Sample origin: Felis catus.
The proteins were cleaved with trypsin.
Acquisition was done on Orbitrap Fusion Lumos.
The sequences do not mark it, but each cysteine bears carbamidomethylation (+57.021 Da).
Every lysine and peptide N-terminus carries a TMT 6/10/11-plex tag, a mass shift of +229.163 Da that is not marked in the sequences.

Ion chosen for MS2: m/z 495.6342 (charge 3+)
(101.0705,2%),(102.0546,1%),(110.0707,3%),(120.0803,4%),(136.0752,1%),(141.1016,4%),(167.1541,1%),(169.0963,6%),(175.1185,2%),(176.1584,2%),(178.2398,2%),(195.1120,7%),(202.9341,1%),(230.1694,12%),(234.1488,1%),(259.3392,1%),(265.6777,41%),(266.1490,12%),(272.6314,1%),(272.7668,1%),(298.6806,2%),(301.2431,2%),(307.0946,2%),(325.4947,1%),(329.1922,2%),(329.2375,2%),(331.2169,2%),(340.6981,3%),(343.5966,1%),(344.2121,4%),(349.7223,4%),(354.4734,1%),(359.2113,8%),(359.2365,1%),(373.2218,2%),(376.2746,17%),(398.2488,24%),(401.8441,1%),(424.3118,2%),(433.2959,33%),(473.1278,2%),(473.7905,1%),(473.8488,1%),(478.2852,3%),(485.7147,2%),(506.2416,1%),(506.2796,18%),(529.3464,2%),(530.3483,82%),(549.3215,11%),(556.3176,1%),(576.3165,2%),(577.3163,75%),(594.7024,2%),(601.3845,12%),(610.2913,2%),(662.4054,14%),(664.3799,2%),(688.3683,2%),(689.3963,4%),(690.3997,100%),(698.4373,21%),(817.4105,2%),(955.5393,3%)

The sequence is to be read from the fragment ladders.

Precursor neutral mass is 1483.881 Da (m/z 495.6342, charge state 3+).

y series, C-terminal end first, starting from the mass of water plus a proton (19.018):
y1 376.2746: +357.2568 = K(+229.16)
y2 433.2959: +57.0213 = G
y3 530.3483: +97.0524 = P
y4 601.3845: +71.0362 = A
y5 698.4373: +97.0528 = P
Subtract the last y ion from the whole peptide (MH+): 786.45 = an unassigned stretch

The b series goes from the N-terminus, and its starting value is a proton (1.007):
b1 359.2113: +358.2040 = E with the terminal +229.16
b2 506.2796: +147.0683 = F
b3 577.3163: +71.0367 = A
b4 690.3997: +113.0834 = L/I
b? 955.5393: +265.1396 = an unassigned stretch
Whole peptide (MH+, less water) minus the last b ion: 511.34 = an unassigned stretch

Given the precursor mass, the b ion at 690.3997 and the y ion at 698.4373 break bonds that are 97.06 apart: P

Peptide: EFALPPAPGK | calculated mass: 1483.880 Da. The ladders do not distinguish L from I.

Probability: 99%
What each peak is:
b4: 690.3997
y3: 530.3483
b3: 577.3163
y3²⁺: 265.6777
y2: 433.2959
y6²⁺: 398.2488
y5: 698.4373
b2: 506.2796
y1: 376.2746
a4: 662.4054
whole tag: 230.1694
y4: 601.3845
int. PPA: 266.1490
a3: 549.3215
b1: 359.2113
int. PP: 195.1120
int. PA: 169.0963
y5²⁺: 349.7223
imm(F): 120.0803
int. PA-CO: 141.1016
a2: 478.2852
b7: 955.5393
a1: 331.2169
imm(E): 102.0546